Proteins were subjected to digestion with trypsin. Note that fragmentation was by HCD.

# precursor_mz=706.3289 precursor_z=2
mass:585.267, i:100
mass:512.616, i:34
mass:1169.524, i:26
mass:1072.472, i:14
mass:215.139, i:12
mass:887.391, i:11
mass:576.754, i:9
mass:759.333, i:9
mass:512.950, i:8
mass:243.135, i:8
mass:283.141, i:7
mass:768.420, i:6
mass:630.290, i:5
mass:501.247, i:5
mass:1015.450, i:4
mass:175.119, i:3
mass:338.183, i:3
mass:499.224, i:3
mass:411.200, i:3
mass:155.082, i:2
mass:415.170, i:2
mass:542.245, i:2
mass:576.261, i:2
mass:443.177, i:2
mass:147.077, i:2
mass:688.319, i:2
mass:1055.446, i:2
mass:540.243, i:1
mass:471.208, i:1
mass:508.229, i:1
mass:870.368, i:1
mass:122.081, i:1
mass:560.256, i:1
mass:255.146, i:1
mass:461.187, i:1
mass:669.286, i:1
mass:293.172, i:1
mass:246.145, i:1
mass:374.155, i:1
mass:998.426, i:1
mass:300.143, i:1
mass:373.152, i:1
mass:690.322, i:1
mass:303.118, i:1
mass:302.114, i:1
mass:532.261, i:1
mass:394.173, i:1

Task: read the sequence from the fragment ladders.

Precursor m/z = 706.3289, charge = 2+, neutral mass = 1410.643 Da.

y fragments, read from the C-terminus, starting with one water and one proton (19.018):
y1 175.119: +156.101 = R
y2 338.183: +163.064 = Y
y3 501.247: +163.064 = Y
y4 630.290: +129.043 = E
y5 759.333: +129.043 = E
y6 887.391: +128.058 = Q
y7 1015.450: +128.059 = Q
y8 1072.472: +57.022 = G
y9 1169.524: +97.052 = P
The last y ion falls 242.13 short of MH+, which corresponds to a gap consistent with E + L/I, or K + N

From these steps alone: (242.13 Da)PGQQEEYYR.

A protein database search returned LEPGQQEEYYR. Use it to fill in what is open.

LE accounts for the 242.13 gap (calc. 242.127).
Whole peptide: calculated 1410.642 Da, measured 1410.643.

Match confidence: 0.99
Peak assignments: int PG (155.08), y1 (175.12), a2 (215.14), b2 (243.14), int PGQ (283.14), y2 (338.18), int PGQQ (411.20), y7-H2O++ (499.22), y3 (501.25), y7++ (508.23), int PGQQE (540.24), y9-H2O++ (576.26), y9-NH3++ (576.75), y9++ (585.27), y4 (630.29), int PGQQEE (669.29), y5 (759.33), y6-NH3 (870.37), y6 (887.39), y7-NH3 (998.43), y7 (1015.45), y8-NH3 (1055.45), y8 (1072.47), y9 (1169.52)